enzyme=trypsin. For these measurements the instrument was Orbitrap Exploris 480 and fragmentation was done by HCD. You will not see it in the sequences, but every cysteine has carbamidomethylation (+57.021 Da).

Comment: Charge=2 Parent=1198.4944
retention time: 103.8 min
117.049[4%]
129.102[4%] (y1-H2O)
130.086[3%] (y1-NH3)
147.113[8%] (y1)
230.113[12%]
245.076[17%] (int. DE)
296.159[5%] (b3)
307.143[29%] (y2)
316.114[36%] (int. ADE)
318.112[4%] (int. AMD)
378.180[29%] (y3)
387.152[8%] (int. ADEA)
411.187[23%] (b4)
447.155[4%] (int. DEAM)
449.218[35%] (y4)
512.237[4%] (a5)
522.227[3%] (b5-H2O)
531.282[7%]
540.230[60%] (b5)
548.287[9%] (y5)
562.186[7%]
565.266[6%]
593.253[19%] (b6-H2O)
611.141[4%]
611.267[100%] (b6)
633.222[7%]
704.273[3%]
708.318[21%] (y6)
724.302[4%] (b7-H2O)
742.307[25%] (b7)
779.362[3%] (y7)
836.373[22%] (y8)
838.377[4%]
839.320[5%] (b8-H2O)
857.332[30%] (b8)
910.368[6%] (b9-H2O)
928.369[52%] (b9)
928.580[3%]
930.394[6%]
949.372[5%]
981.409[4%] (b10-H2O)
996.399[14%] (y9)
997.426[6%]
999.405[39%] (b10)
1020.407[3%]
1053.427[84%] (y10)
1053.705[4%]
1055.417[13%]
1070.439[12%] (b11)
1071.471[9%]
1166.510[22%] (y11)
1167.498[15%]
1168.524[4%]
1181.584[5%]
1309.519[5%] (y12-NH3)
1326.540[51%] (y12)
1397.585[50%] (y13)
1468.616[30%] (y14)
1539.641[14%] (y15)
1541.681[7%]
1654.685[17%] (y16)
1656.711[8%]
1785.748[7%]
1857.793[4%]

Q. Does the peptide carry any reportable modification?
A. Yes, it carries cyclisation to pyroglutamate on the N-terminus.

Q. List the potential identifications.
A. [Gln->pyro-Glu]-QIADEAMDAAACIGCGACVAACK
How sure: 0.99